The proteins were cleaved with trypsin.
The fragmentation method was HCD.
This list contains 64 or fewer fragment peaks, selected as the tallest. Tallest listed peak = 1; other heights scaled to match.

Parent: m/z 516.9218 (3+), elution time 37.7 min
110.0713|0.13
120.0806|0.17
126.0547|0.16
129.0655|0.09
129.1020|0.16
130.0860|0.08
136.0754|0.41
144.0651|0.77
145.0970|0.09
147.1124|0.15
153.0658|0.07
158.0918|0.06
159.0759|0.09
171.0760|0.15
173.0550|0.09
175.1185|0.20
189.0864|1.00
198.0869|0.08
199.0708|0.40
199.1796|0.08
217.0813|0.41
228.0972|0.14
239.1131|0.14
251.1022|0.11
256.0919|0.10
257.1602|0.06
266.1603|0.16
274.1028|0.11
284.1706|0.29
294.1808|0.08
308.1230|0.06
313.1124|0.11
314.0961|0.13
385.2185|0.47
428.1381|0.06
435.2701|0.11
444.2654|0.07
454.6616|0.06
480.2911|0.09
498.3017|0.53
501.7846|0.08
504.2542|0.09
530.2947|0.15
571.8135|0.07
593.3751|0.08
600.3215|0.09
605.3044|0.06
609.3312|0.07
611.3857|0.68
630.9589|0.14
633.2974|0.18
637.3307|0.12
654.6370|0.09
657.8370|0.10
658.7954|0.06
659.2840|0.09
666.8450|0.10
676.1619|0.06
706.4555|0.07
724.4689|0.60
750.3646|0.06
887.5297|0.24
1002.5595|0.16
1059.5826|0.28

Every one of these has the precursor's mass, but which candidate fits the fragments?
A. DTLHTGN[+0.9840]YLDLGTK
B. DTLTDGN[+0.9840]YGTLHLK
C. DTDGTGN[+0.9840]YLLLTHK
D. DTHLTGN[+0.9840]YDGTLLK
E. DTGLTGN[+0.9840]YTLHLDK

C: DTDGTGN[+0.9840]YLLLTHK. Matching b and y ions: 3 for A, 4 for B, 15 for C, 3 for D and 4 for E.

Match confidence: 99%
Peak annotations:
* 189.0864 = a2
* 611.3857 = y5
* 724.4689 = y6
* 498.3017 = y4
* 385.2185 = y3
* 217.0813 = b2
* 136.0754 = imm(Y)
* 199.0708 = b2-H2O
* 284.1706 = y2
* 1059.5826 = y9
* 887.5297 = y7
* 1002.5595 = y8
* 129.1020 = y1-H2O
* 266.1603 = y2-H2O
* 147.1124 = y1
* 530.2947 = y9++
* 239.1131 = TH internal
* 314.0961 = b3-H2O
* 110.0713 = imm(H)
* 274.1028 = TDG internal
* 657.8370 = y12-H2O++
* 666.8450 = y12++
* 256.0919 = TDG-H2O internal
* 159.0759 = GT internal
* 600.3215 = y11-H2O++
* 480.2911 = y4-H2O
* 173.0550 = DG internal
* 593.3751 = y5-H2O
* 130.0860 = y1-NH3
* 501.7846 = y8++
* 609.3312 = y11++
* 444.2654 = y7++
* 571.8135 = y10-H2O++
* 706.4555 = y6-H2O